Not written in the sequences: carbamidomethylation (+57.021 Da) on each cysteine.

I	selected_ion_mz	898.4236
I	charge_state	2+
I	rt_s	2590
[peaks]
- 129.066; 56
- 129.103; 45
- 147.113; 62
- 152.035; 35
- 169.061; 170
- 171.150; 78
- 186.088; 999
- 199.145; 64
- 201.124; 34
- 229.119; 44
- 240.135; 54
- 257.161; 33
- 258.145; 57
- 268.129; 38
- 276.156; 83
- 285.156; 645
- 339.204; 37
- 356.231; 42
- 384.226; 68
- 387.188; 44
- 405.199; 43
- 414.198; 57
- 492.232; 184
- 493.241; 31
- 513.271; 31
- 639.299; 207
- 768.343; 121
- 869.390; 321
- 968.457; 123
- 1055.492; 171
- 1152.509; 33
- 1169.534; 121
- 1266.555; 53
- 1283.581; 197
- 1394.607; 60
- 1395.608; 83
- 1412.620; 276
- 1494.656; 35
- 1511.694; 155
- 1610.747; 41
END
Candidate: GQVVENNSVTEFSEEK
Match confidence: 99%
Precursor mass error: +3.0 ppm; Explained intensity: 95%; Cleavages seen: 14 of 15; From protein: Serine/threonine-protein kinase RIO2 (RIOK2, Q9BVS4); Organism: Homo sapiens; Precursor neutral mass: 1794.833 Da
Identified fragments: 129.103 = y1-H2O, 147.113 = y1, 169.061 = b2-NH3, 171.150 = int. VV-CO, 186.088 = b2, 199.145 = int. VV, 201.124 = int. VT, 229.119 = int. VE, 257.161 = a3, 258.145 = y2-H2O, 268.129 = b3-NH3, 276.156 = y2, 285.156 = b3, 356.231 = a4, 384.226 = b4, 387.188 = y3-H2O, 405.199 = y3, 492.232 = y4, 513.271 = b5, 639.299 = y5, 768.343 = y6, 869.390 = y7, 968.457 = y8, 1055.492 = y9, 1152.509 = y10-NH3, 1169.534 = y10, 1266.555 = y11-NH3, 1283.581 = y11, 1394.607 = y12-H2O, 1395.608 = y12-H2O 13C, 1412.620 = y12, 1494.656 = y13-NH3, 1511.694 = y13, 1610.747 = y14

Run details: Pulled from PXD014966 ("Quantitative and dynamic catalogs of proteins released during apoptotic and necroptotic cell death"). Derived from Homo sapiens. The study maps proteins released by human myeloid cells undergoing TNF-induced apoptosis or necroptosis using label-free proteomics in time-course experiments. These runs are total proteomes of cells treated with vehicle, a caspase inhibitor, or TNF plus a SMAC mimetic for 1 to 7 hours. Sample conditions: treatment: vehicle (DMSO); time: 7 h; method: label-free. The protease used was trypsin. Ions fragmented via HCD.